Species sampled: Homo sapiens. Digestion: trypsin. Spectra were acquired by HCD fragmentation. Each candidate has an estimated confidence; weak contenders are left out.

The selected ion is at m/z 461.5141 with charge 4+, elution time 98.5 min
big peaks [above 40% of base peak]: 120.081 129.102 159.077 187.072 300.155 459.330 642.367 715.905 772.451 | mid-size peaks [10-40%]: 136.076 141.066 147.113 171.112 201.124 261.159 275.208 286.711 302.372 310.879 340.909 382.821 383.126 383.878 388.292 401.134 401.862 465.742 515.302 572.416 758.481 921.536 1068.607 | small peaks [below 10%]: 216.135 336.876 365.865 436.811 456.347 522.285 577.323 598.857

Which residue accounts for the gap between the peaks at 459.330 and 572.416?
Observed difference: 113.086. Matching residue: leucine or isoleucine (L/I). Residue mass: 113.084.

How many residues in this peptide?
It contains 16 residues.

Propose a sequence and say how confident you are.
IGELFSKFYGELALKK
Chance of being right: 99%

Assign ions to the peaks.
- 147.113: y1
- 275.208: y2
- 388.292: y3
- 459.330: y4
- 572.416: y5
- 286.711: y5 2+
- 758.481: y7
- 921.536: y8
- 1068.607: y9
- 598.857: y10 2+
- 642.367: y11 2+
- 715.905: y12 2+
- 772.451: y13 2+
- 515.302: y13 3+
- 577.323: y15 3+
- 171.112: b2
- 300.155: b3
- 129.102: y1-H2O
- 159.077: internal-GE-CO
- 187.072: internal-GE
- 216.135: internal-SK
- 261.159: internal-LF
- 120.081: imm(F)
- 136.076: imm(Y)

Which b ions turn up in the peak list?
b2 and b3.

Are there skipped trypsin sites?
2 left uncut: after K7 and K15.

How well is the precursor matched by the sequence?
The expected m/z is 461.5146, making the error -1.0 ppm.

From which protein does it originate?
DNA-dependent protein kinase catalytic subunit (PRKDC, P78527), residues 149 to 164.